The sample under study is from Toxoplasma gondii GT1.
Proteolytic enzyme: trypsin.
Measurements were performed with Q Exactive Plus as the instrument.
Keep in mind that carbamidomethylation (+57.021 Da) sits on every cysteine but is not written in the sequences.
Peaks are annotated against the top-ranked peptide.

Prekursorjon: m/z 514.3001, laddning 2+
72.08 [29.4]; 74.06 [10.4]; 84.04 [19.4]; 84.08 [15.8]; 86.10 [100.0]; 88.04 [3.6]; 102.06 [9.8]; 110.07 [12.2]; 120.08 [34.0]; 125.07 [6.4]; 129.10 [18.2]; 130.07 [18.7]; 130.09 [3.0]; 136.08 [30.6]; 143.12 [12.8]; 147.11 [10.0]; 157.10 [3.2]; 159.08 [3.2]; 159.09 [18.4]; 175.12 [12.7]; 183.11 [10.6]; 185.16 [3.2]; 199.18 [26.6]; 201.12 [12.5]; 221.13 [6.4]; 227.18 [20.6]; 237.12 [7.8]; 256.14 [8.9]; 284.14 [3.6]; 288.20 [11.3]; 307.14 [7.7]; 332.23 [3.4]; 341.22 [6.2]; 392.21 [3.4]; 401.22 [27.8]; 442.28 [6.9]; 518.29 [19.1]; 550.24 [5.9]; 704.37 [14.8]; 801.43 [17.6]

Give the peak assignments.
Imm-T = 74.06, Imm-E-H2O = 84.04, Imm-L/I = 86.10, Imm-E = 102.06, Imm-W = 159.09, y1 = 175.12, a2 = 199.18, b2 = 227.18, internal-PW-CO = 256.14, internal-PW = 284.14, y2 = 288.20, y6-H2O^2 = 392.21, y6^2 = 401.22, y4 = 518.29, y5 = 704.37, y6 = 801.43

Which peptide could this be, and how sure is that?
LLPWTELR (99%)

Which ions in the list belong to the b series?
b2.